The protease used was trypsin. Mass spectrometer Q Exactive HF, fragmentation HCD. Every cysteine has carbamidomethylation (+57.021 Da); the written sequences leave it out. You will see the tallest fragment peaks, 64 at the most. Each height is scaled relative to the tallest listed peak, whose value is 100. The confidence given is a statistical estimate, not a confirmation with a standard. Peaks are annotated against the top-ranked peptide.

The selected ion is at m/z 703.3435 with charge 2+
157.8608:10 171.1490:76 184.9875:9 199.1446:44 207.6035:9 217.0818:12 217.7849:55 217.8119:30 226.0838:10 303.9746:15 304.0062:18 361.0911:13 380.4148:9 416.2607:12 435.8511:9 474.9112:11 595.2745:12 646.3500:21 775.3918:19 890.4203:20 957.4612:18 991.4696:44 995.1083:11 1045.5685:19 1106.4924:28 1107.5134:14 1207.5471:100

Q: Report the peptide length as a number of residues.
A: Number of residues: 12.

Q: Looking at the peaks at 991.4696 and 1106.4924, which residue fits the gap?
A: gap=115.0228; residue=aspartate (D); residue mass=115.0269

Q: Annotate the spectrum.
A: 1207.5471 (y10), 171.1490 (a2), 199.1446 (b2), 991.4696 (y8), 1106.4924 (y9), 646.3500 (y5), 890.4203 (y7), 775.3918 (y6), 217.0818 (internal TD), 416.2607 (y3), 595.2745 (y10-H2O^2+)

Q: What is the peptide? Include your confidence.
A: VVTDTDETELQR
Estimated probability: 0.99
Competing matches: -

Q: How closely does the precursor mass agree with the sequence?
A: m/z (calc) = 703.3439; error = -0.6 ppm.

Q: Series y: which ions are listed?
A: y3, y5, y6, y7, y8, y9 and y10.

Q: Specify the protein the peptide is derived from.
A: Eukaryotic translation initiation factor 2 subunit 1 (eif2s1b, Q9I9E9), residues 277 to 288.